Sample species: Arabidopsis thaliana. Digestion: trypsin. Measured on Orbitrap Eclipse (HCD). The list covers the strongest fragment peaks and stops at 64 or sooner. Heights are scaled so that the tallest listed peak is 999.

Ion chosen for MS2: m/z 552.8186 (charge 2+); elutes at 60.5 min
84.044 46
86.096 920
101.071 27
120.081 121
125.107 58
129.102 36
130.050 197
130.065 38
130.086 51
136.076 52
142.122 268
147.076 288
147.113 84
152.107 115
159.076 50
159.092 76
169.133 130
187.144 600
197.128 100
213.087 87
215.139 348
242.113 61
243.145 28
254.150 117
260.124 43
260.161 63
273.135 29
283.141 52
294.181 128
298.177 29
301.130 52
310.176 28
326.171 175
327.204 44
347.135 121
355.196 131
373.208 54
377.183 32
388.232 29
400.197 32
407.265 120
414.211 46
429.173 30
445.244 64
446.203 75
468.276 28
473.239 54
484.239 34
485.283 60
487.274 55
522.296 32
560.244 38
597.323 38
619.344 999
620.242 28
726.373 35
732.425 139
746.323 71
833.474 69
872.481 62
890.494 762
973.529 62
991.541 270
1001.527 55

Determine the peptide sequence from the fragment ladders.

The neutral mass of the precursor (m/z 552.8186, 2+) is 1103.623 Da.

y-ion ladder, read starting at the C-terminus, from H2O plus a proton (19.018):
y1 147.113: +128.095 = K
y2 294.181: +147.068 = F
y3 407.265: +113.084 = L/I
y4 522.296: +115.031 = D
y5 619.344: +97.048 = P
y6 732.425: +113.081 = L/I
y7 833.474: +101.049 = T
y8 890.494: +57.020 = G
y9 991.541: +101.047 = T
How far from the last y ion to MH+? 113.09 = L/I

b series (read from the N-terminus; start 1.007, a proton):
b2 215.139: +214.132 = a gap that may be L/I + T (this step gives no order)
b4 373.208: +158.069 = a gap that may be A + S, or G + T (this step gives no order)

LTGTIPDIFK is the matched peptide, and its calculated mass is 1103.623 Da. The steps do not tell L from I, so the letters chosen there are not shown by the ladders.

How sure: almost certain
Fragment ions: y5 (619.344), Imm-L/I (86.096), y8 (890.494), a2 (187.144), b2 (215.139), y9 (991.541), int. IPD (326.171), y6 (732.425), b4-H2O (355.196), y2 (294.181), Imm-F (120.081), y3 (407.265), b3-H2O (254.150), b2-H2O (197.128), int. PD (213.087), y1 (147.113), y7 (833.474), y9-H2O (973.529), y8-H2O (872.481), int. TGT-H2O (242.113), y9-H2O²⁺ (487.274), int. PDIF (473.239), b4 (373.208), y1-NH3 (130.086), int. TG (159.076), int. TGT (260.124), y1-H2O (129.102), y4 (522.296), b5-H2O (468.276), y5²⁺ (310.176)